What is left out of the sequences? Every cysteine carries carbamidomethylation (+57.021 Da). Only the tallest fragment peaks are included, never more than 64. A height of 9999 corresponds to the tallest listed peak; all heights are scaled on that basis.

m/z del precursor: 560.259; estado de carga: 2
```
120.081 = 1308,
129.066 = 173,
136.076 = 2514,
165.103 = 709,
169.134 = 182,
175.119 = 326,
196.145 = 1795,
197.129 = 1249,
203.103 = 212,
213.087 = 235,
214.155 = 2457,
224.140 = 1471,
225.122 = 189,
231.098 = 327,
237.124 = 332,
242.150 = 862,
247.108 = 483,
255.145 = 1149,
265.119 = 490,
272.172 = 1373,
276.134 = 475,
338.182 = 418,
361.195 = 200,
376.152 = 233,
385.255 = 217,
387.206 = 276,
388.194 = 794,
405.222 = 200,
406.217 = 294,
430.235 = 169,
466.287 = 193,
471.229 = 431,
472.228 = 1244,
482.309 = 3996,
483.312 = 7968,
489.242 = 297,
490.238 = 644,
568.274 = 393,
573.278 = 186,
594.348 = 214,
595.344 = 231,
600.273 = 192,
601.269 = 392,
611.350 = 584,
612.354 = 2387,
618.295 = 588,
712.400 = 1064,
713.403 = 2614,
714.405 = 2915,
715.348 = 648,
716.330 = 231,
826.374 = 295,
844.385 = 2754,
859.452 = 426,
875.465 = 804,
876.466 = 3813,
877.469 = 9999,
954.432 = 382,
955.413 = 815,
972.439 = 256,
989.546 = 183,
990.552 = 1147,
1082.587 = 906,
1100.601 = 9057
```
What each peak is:
- 175.12: y1
- 338.18: y2
- 568.27: y4
- 715.35: y5
- 844.39: y6
- 972.44: y7
- 276.13: b2
- 826.37: y6-18
- 954.43: y7-18
- 955.41: y7-17
- 120.08: Imm-F
- 136.08: Imm-Y
What it could be:
#1 FQEFTEYR (very likely, 90%)
Elemental formula: C52H70N12O16; Monoisotopic mass: 1118.5033 Da; Intensity explained: 13%; From protein: Nucleolar complex protein 4 homolog B (LOC113494624, A0A7E5VKM4); Residues: 165-172; Species: Trichoplusia ni; Observed mass: 1118.503 Da

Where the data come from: The study covers Spodoptera frugiperda and Trichoplusia ni. The sample: strain: High Five; material: cells; extract: tryptic peptides, high pH reversed-phase prefractionated; method: MaxQuant Andromeda peak list, HCD FTMS. Digestion of the proteins employed trypsin. Fragment m/z values are singly charged equivalents where a charge could be assigned, and as recorded otherwise.